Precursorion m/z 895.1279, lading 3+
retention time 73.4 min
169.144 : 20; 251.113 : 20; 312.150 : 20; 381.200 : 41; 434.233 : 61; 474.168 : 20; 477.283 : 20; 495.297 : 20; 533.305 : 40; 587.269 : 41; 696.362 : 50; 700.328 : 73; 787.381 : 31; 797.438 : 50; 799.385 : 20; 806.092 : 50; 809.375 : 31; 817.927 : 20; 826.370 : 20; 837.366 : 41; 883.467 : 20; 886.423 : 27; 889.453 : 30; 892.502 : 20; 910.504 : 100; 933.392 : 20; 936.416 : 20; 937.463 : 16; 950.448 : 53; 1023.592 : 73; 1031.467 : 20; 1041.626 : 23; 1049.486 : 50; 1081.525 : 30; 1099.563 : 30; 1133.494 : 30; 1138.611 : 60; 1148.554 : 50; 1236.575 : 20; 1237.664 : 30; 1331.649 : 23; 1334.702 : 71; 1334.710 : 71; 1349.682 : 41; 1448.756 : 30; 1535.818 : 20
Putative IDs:
#1 YSPDC(cam)TIIVVSNPVDILTYVTWK (prob. 0.99)
Modified residues: carbamidomethylation on C5 | Monoisotopic mass: 2682.3615 Da | Precursor error: +0.1 ppm | Intensity explained: 54% | Protein's organism: Mus musculus | Order not fixed by the main ion series: Y1-I8, L17-T18, T21-K23
Assigned peaks:
internal PVD	312.150
y3	434.233
y4	533.305
y5	696.362
internal PDC(cam)TII	700.328
y14^2	817.927
parent-17^3	889.453
y7-18	892.502
y7	910.504
b8	950.448
y8	1023.592
b9-18	1031.467
b9	1049.486
y9	1138.611
b10	1148.554
y10	1237.664
b12-18	1331.649
y11	1334.710
y12	1448.756
y13	1535.818

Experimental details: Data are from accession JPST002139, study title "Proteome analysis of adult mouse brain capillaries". Biological source: Mus musculus. The sample: time: adult. Protein cleavage by trypsin. Instrument | TripleTOF 5600.